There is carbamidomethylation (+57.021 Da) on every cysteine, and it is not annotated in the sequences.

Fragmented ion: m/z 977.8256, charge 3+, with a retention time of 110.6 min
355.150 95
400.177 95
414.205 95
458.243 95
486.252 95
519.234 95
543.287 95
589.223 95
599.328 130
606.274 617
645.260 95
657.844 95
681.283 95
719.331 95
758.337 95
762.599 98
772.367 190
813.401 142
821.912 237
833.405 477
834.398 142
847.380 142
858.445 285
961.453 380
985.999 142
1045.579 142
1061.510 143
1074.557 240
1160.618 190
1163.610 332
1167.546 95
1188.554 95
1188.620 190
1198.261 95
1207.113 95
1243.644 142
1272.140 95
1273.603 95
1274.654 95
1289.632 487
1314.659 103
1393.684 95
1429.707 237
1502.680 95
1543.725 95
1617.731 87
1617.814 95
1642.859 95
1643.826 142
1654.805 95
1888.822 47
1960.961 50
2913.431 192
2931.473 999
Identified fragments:
| m/z | ion |
|---|---|
| 606.274 | y5 |
| 1289.632 | y11 |
| 833.405 | y7 |
| 961.453 | y8 |
| 1163.610 | b22++ |
| 858.445 | b8 |
| 1074.557 | y9 |
| 821.912 | b16++ |
| 1429.707 | b14 |
| 772.367 | b15++ |
| 813.401 | b16-NH3++ |
| 985.999 | b19++ |
| 1243.644 | b12 |
| 599.328 | b5 |
| 1314.659 | b13 |
| 486.252 | b4 |
| 519.234 | y4 |
| 657.844 | b13++ |
| 1207.113 | b23++ |
| 1393.684 | y26-NH3++ |
| 1543.725 | b15 |
| 1642.859 | b16 |
| 1617.731 | y14 |
Interpretation: KIDELSTANGTLADNVTNLQNISEENK (confidence 0.90)
PTMs: none | Precursor mass error: +2.8 ppm | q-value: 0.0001 | Observed mass: 2930.455 Da

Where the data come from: This sample is of Arabidopsis thaliana origin. Proteins were digested with trypsin. Source instrument: TripleTOF 5600.